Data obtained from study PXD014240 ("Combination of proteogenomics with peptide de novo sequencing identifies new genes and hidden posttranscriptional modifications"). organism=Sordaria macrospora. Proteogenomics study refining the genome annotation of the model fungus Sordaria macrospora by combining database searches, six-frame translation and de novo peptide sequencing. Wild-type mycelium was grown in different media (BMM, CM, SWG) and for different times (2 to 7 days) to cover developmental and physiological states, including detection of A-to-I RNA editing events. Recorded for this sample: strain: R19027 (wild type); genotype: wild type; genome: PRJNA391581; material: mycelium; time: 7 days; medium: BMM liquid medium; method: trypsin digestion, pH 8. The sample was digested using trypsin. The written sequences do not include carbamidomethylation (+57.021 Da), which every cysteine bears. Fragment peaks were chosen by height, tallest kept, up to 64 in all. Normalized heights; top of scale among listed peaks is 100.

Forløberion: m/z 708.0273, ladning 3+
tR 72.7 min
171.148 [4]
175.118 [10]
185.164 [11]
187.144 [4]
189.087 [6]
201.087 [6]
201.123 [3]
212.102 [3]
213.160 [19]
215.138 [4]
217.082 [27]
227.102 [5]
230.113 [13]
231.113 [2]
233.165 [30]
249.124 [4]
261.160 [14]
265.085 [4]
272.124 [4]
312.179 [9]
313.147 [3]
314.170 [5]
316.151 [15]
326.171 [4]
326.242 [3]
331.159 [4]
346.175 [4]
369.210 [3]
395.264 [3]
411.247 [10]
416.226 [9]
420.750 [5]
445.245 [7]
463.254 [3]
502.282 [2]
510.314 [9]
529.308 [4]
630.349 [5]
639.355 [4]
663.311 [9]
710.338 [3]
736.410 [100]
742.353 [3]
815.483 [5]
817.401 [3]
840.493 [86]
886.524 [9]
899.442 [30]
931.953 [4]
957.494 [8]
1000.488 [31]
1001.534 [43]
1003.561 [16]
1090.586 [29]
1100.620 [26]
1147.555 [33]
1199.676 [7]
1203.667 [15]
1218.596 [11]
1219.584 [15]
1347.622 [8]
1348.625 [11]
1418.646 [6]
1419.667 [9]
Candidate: LFTQTLAEAFTM[+31.9898]PEVVHR (90%)
Chemical formula: C95H148N24O29S
Monoisotopic mass: 2121.0565 Da
Precursor error: +1.7 ppm
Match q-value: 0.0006
Source protein: U-box domain-containing protein (SMACR_04077, A0A8S8ZK50)
Protein positions: 869-886
Organism: Sordaria macrospora
Precursor neutral mass: 2121.060 Da
Residues whose order the peaks leave open: L1-F2, T3-A7
Fragment ions: 175.118 y1 | 233.165 a2 | 261.160 b2 | 272.124 internal AEA | 312.179 y2 | 314.170 internal LAE | 326.171 internal PEV | 331.159 internal TQT | 411.247 y3 | 510.314 y4 | 639.355 y5 | 736.410 y6 | 899.442 y7 | 957.494 b9-H2O | 1000.488 y8 | 1147.555 y9 | 1218.596 y10 | 1347.622 y11 | 1348.625 y11 M+1